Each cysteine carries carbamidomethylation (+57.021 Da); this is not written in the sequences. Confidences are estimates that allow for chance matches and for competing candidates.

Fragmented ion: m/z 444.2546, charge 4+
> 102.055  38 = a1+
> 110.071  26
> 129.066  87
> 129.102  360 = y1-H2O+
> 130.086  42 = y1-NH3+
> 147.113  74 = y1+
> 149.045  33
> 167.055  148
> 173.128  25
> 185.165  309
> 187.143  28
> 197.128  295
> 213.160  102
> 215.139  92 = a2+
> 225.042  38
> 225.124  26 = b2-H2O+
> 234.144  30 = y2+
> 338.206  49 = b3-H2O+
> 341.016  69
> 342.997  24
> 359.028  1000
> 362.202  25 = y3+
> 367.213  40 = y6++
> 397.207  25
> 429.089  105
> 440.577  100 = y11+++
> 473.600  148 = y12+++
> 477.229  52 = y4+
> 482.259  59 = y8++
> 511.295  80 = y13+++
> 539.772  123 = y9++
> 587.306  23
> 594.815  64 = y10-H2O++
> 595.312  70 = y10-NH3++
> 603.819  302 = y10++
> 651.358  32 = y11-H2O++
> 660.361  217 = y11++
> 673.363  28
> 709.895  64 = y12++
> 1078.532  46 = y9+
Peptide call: EIIVIKDTEKKDQSK 99%
Mods: none; Backbone bonds with an ion: 11 of 14; Protein match: A-kinase anchor protein 4 (AKAP4, Q5JQC9); Protein's organism: Homo sapiens; Measured neutral mass: 1772.989 Da; Order taken from the database: E1-I2, T8-E9

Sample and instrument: Sample organism: Homo sapiens. Conditions of this sample: material: ejaculated spermatozoa. Peptides were produced with trypsin as the protease. Note that fragmentation was by HCD.